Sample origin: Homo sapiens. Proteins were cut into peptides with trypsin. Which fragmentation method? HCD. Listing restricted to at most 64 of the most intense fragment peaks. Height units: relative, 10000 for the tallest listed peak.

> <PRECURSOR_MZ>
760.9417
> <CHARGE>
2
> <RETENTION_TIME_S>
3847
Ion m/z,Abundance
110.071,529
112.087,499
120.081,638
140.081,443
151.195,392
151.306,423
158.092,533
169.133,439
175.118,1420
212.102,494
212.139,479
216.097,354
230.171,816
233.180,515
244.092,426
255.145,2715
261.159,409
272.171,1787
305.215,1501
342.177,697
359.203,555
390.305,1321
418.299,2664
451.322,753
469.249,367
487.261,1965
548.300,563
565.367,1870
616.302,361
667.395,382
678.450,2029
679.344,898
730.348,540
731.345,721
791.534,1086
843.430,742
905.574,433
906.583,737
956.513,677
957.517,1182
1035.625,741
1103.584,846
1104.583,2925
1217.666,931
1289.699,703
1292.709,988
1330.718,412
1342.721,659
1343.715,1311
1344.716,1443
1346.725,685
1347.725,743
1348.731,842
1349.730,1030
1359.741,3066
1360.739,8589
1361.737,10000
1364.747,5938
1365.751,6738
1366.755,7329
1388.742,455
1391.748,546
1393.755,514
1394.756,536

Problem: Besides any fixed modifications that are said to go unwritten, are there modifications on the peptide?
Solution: Yes. Reportable: a TMTpro tag on the N-terminus.

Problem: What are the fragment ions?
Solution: y1 +R at 175.118; y2 +P at 272.171; y3 +S at 359.203; y4 +Q at 487.261; y5 +E at 616.302; y6 +N at 730.348; y7 +I at 843.430; y8 +L at 956.513; y9 +F at 1103.584; b1 +[TMTpro]-L at 418.299; b2 +F at 565.367; b3 +L at 678.450; b4 +I at 791.534; b5 +N at 905.574; y1-17 at 158.092; y2-17 at 255.145; y3-17 at 342.177; y4-18 at 469.249; a1 at 390.305; immonium R-17 at 112.087; immonium F at 120.081; tag ion at 305.215

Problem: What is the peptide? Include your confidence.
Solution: [TMTpro]-LFLINEQSPR (99%)